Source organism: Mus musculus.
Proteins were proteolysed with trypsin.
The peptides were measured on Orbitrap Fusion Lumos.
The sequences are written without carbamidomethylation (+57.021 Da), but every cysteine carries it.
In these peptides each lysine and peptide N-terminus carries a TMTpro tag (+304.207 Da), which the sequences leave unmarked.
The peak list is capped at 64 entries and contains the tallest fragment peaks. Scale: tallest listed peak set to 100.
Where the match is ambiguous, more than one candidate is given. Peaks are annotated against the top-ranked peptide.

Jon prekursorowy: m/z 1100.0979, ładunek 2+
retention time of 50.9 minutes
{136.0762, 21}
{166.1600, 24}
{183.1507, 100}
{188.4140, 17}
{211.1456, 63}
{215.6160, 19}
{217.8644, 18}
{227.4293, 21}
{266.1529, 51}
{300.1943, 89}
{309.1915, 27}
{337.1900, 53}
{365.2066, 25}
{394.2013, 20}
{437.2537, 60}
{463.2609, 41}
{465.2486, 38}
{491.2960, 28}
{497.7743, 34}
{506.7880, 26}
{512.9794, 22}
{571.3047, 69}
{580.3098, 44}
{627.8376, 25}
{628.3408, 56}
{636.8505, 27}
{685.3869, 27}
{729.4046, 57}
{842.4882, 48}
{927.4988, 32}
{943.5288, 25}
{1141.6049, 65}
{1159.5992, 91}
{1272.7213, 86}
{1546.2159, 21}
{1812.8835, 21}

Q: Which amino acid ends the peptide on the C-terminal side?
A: Residue: alanine (A).

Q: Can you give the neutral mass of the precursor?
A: 2198.181 Da. Working: subtract the proton mass 1.00728 from the m/z, then multiply by 2.

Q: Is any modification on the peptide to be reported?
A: Negative.

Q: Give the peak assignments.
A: [(136.0762, "immonium Y"), (266.1529, "int PPA"), (300.1943, "y(3)"), (337.1900, "int PPAA"), (463.2609, "y(4)"), (465.2486, "int PPAAGA"), (491.2960, "b(1)"), (628.3408, "b(2)"), (685.3869, "b(9)(2+)"), (729.4046, "b(3)"), (842.4882, "b(4)"), (927.4988, "y(10)"), (943.5288, "b(5)"), (1141.6049, "b(7)-H2O"), (1159.5992, "b(7)"), (1272.7213, "b(8)")]

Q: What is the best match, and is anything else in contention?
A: WHTLTSELPPAAGAYPLA
Confidence: confident, 99%

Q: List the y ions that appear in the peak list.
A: y3, y4 and y10.

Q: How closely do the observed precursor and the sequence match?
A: The m/z should be 1100.0921 in theory, so the error is +5.3 ppm.

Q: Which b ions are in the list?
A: b1, b2, b3, b4, b5, b7, b8 and b9.

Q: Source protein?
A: Double C2-like domain-containing protein alpha (Doc2a, Q7TNF0), residues 388 to 405.